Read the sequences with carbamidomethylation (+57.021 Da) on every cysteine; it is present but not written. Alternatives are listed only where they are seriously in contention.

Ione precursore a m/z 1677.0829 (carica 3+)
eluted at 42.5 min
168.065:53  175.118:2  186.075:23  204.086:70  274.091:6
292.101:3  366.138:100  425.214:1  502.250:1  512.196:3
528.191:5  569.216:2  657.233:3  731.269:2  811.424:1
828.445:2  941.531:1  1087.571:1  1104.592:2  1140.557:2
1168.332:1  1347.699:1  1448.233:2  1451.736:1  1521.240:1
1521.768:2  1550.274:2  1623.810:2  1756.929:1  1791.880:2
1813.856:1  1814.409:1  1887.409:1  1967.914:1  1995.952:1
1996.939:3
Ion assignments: nothing assigned
Match: none found
Observed mass: 5028.227 Da

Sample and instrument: Proteolytic enzyme: trypsin. Peptide fragmentation: HCD.